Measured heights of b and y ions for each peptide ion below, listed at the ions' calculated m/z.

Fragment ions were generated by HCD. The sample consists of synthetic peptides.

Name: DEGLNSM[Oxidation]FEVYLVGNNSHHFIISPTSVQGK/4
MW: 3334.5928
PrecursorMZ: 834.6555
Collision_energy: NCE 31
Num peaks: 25
147.113 24 y1+
204.134 21 y2+
245.077 71 b2+
302.098 100 b3+
332.193 20 y3+
358.701 10 y7++
518.293 10 y5+
616.257 10 b6+
716.394 41 y7+
803.426 45 y8+
809.420 11 y22+++
883.453 14 y16++
911.963 83 y17++
916.510 32 y9+
936.466 11 y25+++
961.498 60 y18++
1018.040 26 y19++
1029.594 11 y10+
1099.571 52 y20++
1138.472 20 b10+
1176.662 11 y11+
1287.161 12 y23++
1313.721 10 y12+
1414.620 10 b12+
1450.780 9 y13+

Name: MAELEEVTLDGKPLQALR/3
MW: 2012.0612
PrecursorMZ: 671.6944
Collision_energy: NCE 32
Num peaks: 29
175.119 8 y1+
203.085 60 b2+
288.203 3 y2+
332.127 52 b3+
349.221 9 y6++
359.240 6 y3+
441.780 5 y8++
445.212 9 b4+
487.299 6 y4+
499.293 8 y9++
555.835 10 y10++
574.254 3 b5+
600.383 3 y5+
606.359 33 y11++
655.893 27 y12++
697.436 100 y6+
720.414 32 y13++
784.936 55 y14++
825.531 5 y7+
841.478 42 y15++
882.552 39 y8+
905.999 36 y16++
941.518 33 y17++
997.579 44 y9+
1110.663 19 y10+
1211.711 36 y11+
1310.779 8 y12+
1439.822 3 y13+
1568.864 3 y14+

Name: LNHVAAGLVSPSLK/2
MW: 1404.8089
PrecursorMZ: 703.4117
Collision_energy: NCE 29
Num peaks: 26
147.113 8 y1+
228.134 3 b2+
260.197 6 y2+
347.229 3 y3+
365.193 74 b3+
436.266 10 y9++
444.282 40 y4+
464.262 27 b4+
531.314 26 y5+
535.299 13 b5+
589.848 45 y12++
606.336 9 b6+
630.382 10 y6+
646.870 10 y13++
663.357 6 b7+
743.466 3 y7+
776.441 8 b8+
800.488 26 y8+
871.525 29 y9+
875.510 8 b9+
942.562 100 y10+
962.542 5 b10+
1041.630 34 y11+
1146.627 1 b12+
1178.689 4 y12+
1259.711 1 b13+

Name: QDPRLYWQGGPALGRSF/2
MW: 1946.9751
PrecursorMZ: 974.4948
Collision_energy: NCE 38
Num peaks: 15
166.086 3 y1+
253.118 4 y2+
409.219 1 y3+
466.241 4 y4+
497.247 1 b4+
747.415 3 y7+
804.426 4 y14++
804.436 4 y8+
852.952 100 y15++
861.458 11 y9+
959.473 3 b7+
989.516 6 y10+
1175.596 8 y11+
1338.659 6 y12+
1451.743 5 y13+

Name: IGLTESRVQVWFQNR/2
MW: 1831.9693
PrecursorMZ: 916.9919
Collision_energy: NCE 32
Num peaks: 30
171.113 8 b2+
175.119 35 y1+
284.197 8 b3+
289.162 9 y2+
385.245 4 b4+
417.220 11 y3+
492.777 2 b9++
514.287 3 b5+
542.311 3 b10++
564.289 19 y4+
616.836 6 y9++
635.351 5 b11++
660.352 100 y10++
708.885 3 b12++
724.873 5 y11++
750.368 36 y5+
757.420 12 b7+
775.397 9 y12++
831.939 5 y13++
849.437 24 y6+
856.489 7 b8+
860.450 8 y14++
977.495 36 y7+
984.547 13 b9+
1076.564 34 y8+
1083.616 28 b10+
1269.695 26 b11+
1416.763 17 b12+
1544.822 10 b13+
1658.865 19 b14+

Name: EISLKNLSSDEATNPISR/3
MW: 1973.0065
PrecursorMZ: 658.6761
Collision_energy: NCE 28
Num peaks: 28
175.119 9 y1+
236.648 14 y4++
243.134 15 b2+
262.151 10 y2+
293.669 3 y5++
330.166 2 b3+
375.235 3 y3+
443.250 7 b4+
443.256 7 b8++
472.288 100 y4+
544.285 4 b10++
586.331 46 y5+
608.806 5 b11++
645.320 4 y12++
687.378 60 y6+
694.849 2 b13++
758.416 50 y7+
766.389 11 y14++
798.472 6 b7+
822.931 2 y15++
866.447 23 y16++
885.504 3 b8+
887.458 16 y8+
1002.485 11 y9+
1087.563 6 b10+
1089.517 7 y10+
1176.549 7 y11+
1216.606 3 b11+

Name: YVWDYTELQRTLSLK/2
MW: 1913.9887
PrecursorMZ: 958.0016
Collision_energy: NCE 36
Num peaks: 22
147.113 62 y1+
260.197 33 y2+
263.139 90 b2+
347.229 44 y3+
449.218 6 b3+
460.313 12 y4+
561.361 14 y5+
564.245 29 b4+
594.851 6 y10++
676.383 24 y11++
717.462 30 y6+
727.309 5 b5+
733.896 11 y12++
826.936 24 y13++
845.520 47 y7+
876.470 6 y14++
958.604 63 y8+
1087.647 59 y9+
1188.695 100 y10+
1351.758 73 y11+
1466.785 54 y12+
1652.864 29 y13+

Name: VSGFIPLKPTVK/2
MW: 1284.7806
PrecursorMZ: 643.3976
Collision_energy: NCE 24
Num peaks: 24
147.113 5 y1+
187.108 4 b2+
244.129 2 b3+
246.181 1 y2+
391.198 21 b4+
391.760 5 y7++
444.282 8 y4+
448.302 4 y8++
504.282 20 b5+
521.837 1 y9++
550.347 14 y10++
572.377 2 y5+
593.863 17 y11++
601.334 1 b6+
685.461 1 y6+
714.419 1 b7+
782.513 100 y7+
842.513 1 b8+
895.598 13 y8+
1040.614 1 b10+
1042.666 1 y9+
1099.687 4 y10+
1139.682 3 b11+
1186.719 2 y11+

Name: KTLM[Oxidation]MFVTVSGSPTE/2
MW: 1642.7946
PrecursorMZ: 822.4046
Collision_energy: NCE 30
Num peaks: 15
148.060 11 y1+
249.108 17 y2+
346.161 100 y3+
433.193 7 y4+
577.246 8 y6+
621.310 3 b5+
676.315 3 y7+
748.878 4 b14++
768.378 4 b6+
777.362 4 y8+
867.447 13 b7+
968.494 6 b8+
1067.563 15 b9+
1154.595 6 b10+
1298.648 15 b12+

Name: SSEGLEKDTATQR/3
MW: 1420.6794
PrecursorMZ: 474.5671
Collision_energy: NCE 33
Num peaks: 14
175.071 13 b2+
175.119 9 y1+
404.225 14 y3+
410.220 8 y7++
474.741 15 y8++
475.262 100 y4+
531.283 3 y9++
559.794 29 y10++
576.310 10 y5+
624.315 20 y11++
667.831 9 y12++
691.337 18 y6+
819.432 8 y7+
948.474 8 y8+